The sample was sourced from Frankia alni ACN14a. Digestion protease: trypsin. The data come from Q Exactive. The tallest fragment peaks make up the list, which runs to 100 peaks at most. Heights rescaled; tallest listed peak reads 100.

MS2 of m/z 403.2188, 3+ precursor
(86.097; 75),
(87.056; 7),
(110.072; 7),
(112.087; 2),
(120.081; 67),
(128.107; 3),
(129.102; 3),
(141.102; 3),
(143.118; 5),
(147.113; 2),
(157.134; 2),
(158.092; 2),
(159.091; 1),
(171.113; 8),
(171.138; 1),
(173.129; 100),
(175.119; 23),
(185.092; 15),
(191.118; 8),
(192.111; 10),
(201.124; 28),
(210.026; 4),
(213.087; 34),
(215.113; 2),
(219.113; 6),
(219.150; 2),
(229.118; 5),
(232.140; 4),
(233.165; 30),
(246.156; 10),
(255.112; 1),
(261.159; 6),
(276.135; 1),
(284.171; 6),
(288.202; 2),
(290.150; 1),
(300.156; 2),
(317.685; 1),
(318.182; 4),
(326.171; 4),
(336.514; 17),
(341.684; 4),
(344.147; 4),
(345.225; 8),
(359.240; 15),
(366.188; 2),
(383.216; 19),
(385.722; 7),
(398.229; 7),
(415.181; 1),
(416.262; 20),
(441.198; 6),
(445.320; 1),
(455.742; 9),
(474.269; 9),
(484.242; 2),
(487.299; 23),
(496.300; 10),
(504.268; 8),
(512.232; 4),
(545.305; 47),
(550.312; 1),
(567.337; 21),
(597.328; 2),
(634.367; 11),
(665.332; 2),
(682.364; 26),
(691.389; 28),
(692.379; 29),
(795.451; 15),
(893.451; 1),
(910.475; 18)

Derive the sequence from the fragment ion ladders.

Precursor m/z 403.2188 at 3+ works out to 1206.635 Da neutral mass.

y series, C-terminal residue first, counted from water plus a proton (19.018):
y1 175.119: +156.101 = R
y2 246.156: +71.037 = A
y3 383.216: +137.060 = H
y4 496.300: +113.084 = L/I
y5 567.337: +71.037 = A
y6 682.364: +115.027 = D
y7 795.451: +113.087 = L/I
y8 910.475: +115.024 = D
What remains between the final y ion and the whole peptide (MH+)? 297.17 = an unresolved gap

That gives [297.17]DLDALHAR; these steps do not settle the rest. L is written for L/I.

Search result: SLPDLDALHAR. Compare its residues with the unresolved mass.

SLP weighs 297.169, for the gap of 297.17.
Total: 1206.636 Da calculated, 1206.635 Da from the precursor.

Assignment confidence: secure
Labelled peaks: 175.12 [y1], 246.16 [y2], 383.22 [y3], 192.11 [y3 2+], 496.30 [y4], 567.34 [y5], 284.17 [y5 2+], 682.36 [y6], 341.68 [y6 2+], 795.45 [y7], 398.23 [y7 2+], 910.48 [y8], 455.74 [y8 2+], 504.27 [y9 2+], 336.51 [y9 3+], 201.12 [b2], 158.09 [y1-NH3], 366.19 [y3-NH3], 550.31 [y5-NH3], 665.33 [y6-NH3], 893.45 [y8-NH3], 173.13 [a2], 185.09 [PD-CO internal], 213.09 [PD internal], 229.12 [DL internal], 300.16 [LDA internal], 326.17 [LPD internal], 344.15 [DLD internal], 415.18 [DLDA internal], 441.20 [PDLD internal], 512.23 [PDLDA internal], 86.10 [immonium L/I], 110.07 [immonium H], 112.09 [immonium R-NH3]